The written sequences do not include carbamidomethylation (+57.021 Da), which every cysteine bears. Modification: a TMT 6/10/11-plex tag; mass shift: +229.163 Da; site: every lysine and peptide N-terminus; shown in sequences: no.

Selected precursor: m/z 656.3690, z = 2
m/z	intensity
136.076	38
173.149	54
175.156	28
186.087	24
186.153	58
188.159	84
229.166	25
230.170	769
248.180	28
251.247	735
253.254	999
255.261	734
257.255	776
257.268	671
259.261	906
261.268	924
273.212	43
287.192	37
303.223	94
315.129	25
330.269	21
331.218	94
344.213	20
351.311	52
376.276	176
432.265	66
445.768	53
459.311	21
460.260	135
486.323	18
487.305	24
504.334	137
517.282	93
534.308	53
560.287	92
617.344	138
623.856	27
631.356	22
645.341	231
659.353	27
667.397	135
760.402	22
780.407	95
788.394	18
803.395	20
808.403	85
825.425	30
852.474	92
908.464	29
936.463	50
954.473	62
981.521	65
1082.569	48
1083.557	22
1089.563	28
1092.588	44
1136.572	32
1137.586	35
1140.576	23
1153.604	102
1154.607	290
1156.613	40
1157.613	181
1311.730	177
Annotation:
376.28 → y1
504.33 → y2
667.40 → y3
852.47 → y5
981.52 → y6
331.22 → b1
460.26 → b2
517.28 → b3
645.34 → b4
808.40 → b5
936.46 → b6
486.32 → y2-18
487.31 → y2-17
303.22 → a1
432.27 → a2
617.34 → a4
780.41 → a5
908.46 → a6
1311.73 → parent
136.08 → immonium Y
230.17 → intact tag
Shortlist: {"TEGQYQK": 0.90}
Modified residues: only the fixed ones
Elemental formula: C52[13C]8H96N12[15N]2O18
Error: -0.1 ppm
Intensity explained: 27%
Bonds covered: 6 of 6
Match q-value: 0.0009
Protein's organism: Mytilus galloprovincialis
Order taken from the database: none

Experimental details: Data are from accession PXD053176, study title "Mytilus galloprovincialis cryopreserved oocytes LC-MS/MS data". Sample from Mytilus galloprovincialis. Conditions of this sample: material: oocytes; multiplexed conditions: seawater control, DMSO 1.5 M, ethylene glycol 1.5 M, each cryoprotectant with flash freezing or monitored slow freezing; fraction: 3. Protease for the digest: trypsin. The measurements were made on LTQ Orbitrap Elite.